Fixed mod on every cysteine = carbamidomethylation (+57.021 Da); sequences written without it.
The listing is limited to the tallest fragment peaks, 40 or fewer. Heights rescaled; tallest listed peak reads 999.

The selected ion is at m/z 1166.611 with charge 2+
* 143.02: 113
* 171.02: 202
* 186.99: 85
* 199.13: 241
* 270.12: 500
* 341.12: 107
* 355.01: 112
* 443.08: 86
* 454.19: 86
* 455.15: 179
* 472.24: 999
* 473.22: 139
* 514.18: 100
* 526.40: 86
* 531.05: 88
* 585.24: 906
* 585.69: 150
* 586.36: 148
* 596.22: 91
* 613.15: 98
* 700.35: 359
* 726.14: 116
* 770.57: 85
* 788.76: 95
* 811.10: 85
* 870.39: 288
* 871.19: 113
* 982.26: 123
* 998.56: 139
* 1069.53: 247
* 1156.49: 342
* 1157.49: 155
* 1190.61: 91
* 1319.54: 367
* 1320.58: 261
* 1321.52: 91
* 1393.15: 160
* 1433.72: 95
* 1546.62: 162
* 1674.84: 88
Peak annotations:
472.24,y4
585.24,y5
700.35,y6
870.39,y8
998.56,y9
1069.53,y10
1156.49,y11
1319.54,y12
1546.62,y15
1674.84,y16
199.13,b2
270.12,b3
454.19,y4-H2O
455.15,y4-NH3
171.02,a2
341.12,a4
473.22,y4 M+1
1320.58,y12 M+1
Sequences that fit:
* VVAVSDSQGGIYSAQGLDIPSIR (confidence 0.99)
Elemental formula: C101H166N28O35
Calculated mass: 2331.2070 Da
Matched intensity: 70%
Bond coverage: 12 of 22
Protein's organism: Trichodesmium erythraeum
Precursor neutral mass: 2331.207 Da

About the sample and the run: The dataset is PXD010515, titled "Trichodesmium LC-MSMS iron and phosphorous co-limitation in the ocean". Organism of origin: Trichodesmium erythraeum IMS101. The sample: strain: IMS101. Enzymatic digestion was performed using trypsin. Mass spectrometer used: Orbitrap Fusion. The fragment scans are low resolution (about ±0.5 m/z).